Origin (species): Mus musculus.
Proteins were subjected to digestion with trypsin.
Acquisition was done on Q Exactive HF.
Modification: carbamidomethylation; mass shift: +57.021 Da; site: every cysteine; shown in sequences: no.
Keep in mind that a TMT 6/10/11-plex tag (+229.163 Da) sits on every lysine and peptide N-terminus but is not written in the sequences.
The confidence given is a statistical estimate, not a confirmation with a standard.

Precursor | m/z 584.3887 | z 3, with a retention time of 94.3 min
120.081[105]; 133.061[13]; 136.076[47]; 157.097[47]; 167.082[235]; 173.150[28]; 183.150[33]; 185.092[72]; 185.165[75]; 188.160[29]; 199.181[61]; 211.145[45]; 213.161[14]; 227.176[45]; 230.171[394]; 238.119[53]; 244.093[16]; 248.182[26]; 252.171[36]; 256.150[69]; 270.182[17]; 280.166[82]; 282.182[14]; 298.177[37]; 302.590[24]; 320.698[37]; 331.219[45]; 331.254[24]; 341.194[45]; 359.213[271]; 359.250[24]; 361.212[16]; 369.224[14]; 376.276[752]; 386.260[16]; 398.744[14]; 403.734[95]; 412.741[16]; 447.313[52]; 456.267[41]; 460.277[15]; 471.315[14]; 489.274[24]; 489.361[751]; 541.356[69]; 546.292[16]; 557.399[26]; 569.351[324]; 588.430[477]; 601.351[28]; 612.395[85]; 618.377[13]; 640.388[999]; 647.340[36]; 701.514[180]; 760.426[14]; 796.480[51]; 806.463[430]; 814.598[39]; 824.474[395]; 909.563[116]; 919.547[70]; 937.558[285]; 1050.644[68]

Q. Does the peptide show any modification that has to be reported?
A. No modification to report.

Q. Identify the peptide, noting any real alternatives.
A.
1. EPLAPSLLLVLK | 0.99

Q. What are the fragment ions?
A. 157.097 (int PS-CO), 167.082 (int PS-H2O), 183.150 (int PL-CO), 185.092 (int PS), 185.165 (int LV-CO), 199.181 (int LL-CO), 211.145 (int PL), 213.161 (int LV), 227.176 (int LL), 230.171 (cleaved tag), 280.166 (int PSL-H2O), 282.182 (int PLA), 298.177 (int PSL), 331.219 (a1), 359.213 (b1), 359.250 (y1-NH3), 376.276 (y1), 456.267 (b2), 489.361 (y2), 541.356 (a3), 569.351 (b3), 588.430 (y3), 612.395 (a4), 640.388 (b4), 701.514 (y4), 796.480 (a6), 806.463 (b6-H2O), 814.598 (y5), 824.474 (b6), 909.563 (a7), 919.547 (b7-H2O), 937.558 (b7), 1050.644 (b8)

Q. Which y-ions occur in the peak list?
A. y1, y2, y3, y4 and y5.